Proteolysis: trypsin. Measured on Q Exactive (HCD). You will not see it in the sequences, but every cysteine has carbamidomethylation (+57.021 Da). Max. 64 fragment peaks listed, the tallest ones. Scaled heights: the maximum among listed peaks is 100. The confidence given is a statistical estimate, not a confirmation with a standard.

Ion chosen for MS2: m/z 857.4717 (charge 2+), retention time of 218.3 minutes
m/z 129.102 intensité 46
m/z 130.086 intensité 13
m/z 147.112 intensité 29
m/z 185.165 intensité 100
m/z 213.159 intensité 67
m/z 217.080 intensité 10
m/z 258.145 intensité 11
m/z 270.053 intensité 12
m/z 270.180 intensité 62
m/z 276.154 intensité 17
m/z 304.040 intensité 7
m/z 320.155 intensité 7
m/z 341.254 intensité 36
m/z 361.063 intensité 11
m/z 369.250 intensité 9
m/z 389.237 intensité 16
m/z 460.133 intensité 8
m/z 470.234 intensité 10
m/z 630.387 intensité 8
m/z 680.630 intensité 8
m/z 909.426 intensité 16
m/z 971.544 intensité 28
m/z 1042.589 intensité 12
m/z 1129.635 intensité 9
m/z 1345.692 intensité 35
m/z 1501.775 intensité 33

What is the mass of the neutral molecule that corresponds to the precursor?
The value is 1712.929 Da, the product of (m/z − 1.00728) and 2.

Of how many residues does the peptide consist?
16 residues.

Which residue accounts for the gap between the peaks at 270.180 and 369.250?
The gap amounts to 99.070; the matching residue is valine (V) at residue mass 99.068.

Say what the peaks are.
{"y1+ +K": 147.112, "y2+ +E": 276.154, "y3+ +I": 389.237, "y5+ +QI": 630.387, "y8+ +LNN": 971.544, "y9+ +A": 1042.589, "y10+ +S": 1129.635, "y12+ +DT": 1345.692, "y14+ +GV": 1501.775, "b2+ +IV": 213.159, "b3+ +G": 270.180, "b4+ +V": 369.250, "y1-H2O+": 129.102, "y1-NH3+": 130.086, "y2-H2O+": 258.145, "a2+": 185.165, "a4+": 341.254, "int. DT": 217.080, "int. LNNQ": 470.234}

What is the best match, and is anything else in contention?
IVGVDTSALNNQIIEK (0.99)

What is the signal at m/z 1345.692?
The peak at m/z 1345.692 is the ion y12+, which here means the last 12 residues (DTSALNNQIIEK), charge 1+.